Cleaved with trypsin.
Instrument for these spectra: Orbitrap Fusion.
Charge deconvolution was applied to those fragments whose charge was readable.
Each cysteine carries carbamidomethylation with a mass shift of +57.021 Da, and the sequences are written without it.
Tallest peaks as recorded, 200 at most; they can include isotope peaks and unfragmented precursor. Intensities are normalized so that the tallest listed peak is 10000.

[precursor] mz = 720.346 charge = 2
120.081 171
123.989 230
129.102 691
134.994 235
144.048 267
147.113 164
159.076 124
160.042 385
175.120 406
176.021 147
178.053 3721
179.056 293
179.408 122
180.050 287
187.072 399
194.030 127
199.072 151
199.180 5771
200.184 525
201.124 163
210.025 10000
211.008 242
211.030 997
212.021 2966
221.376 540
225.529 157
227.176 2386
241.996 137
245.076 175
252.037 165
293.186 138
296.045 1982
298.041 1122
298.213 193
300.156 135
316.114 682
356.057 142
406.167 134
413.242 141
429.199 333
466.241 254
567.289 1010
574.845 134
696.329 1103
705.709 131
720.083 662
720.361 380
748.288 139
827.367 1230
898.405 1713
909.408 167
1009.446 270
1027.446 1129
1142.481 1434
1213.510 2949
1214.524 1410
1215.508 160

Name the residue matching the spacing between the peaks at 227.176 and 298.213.
The difference is 71.037, which corresponds to alanine (A), residue mass 71.037.

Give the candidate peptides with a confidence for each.
  LIADEAMETYQR (99%)

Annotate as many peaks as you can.
159.076 is int. AD-CO, 175.120 is y1, 187.072 is int. AD, 199.180 is a2, 200.184 is a2+i, 227.176 is b2, 245.076 is int. DE, 298.213 is b3, 300.156 is int. IAD, 316.114 is int. ADE, 413.242 is b4, 429.199 is int. IADE, 466.241 is y3, 567.289 is y4, 696.329 is y5, 827.367 is y6, 898.405 is y7, 1009.446 is y8-H2O, 1027.446 is y8, 1142.481 is y9, 1213.510 is y10, 1214.524 is y10+i